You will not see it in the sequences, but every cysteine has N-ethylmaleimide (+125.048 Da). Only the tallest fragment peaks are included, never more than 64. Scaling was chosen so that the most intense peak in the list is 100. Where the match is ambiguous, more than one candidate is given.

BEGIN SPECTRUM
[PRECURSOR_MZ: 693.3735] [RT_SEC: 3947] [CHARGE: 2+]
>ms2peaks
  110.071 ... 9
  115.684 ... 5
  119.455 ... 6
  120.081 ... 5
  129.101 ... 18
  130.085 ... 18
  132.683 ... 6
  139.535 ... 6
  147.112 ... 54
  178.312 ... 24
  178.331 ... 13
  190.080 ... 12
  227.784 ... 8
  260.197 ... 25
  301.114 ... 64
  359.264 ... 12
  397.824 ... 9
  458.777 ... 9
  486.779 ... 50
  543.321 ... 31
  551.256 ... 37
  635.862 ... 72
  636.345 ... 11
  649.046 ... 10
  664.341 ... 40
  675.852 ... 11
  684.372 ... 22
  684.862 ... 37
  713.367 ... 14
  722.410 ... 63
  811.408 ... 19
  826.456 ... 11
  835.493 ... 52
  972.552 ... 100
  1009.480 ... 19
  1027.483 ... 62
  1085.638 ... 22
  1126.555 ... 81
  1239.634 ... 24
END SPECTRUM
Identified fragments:
m/z 147.112: y1 +K
m/z 260.197: y2 +I
m/z 359.264: y3 +V
m/z 722.410: y6 +FSE
m/z 835.493: y7 +I
m/z 972.552: y8 +H
m/z 486.779: y8^2
m/z 1085.638: y9 +I
m/z 543.321: y9^2
m/z 635.862: y11^2 +GQ
m/z 301.114: b3 +DGQ
m/z 551.256: b5 +IH
m/z 664.341: b6 +I
m/z 811.408: b7 +F
m/z 1027.483: b9 +SE
m/z 1126.555: b10 +V
m/z 1239.634: b11 +I
m/z 129.101: y1-18
m/z 130.085: y1-17
m/z 1009.480: b9-18
m/z 636.345: a6
m/z 684.372: parent-18^2
m/z 684.862: parent-17^2
m/z 110.071: Imm-H
m/z 120.081: Imm-F
Putative peptide: DGQIHIFSEVIK
Certainty: secure
Other contenders: -
Mods: none
Precursor mass error: -1.9 ppm
Explained intensity: 87%
Backbone bonds with an ion: 9 of 11
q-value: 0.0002

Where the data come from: Species listed for the study: Yarrowia lipolytica and Rhodotorula toruloides. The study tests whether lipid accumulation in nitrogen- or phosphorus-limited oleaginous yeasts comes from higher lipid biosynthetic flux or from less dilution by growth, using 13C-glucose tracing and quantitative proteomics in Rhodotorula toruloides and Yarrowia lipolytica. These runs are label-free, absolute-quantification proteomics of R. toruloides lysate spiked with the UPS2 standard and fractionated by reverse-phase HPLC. The sample: strain: IFO0880; material: cells; method: label-free data-dependent acquisition, Orbitrap Fusion Lumos. Enzyme used for proteolysis: trypsin. Fragmentation | HCD.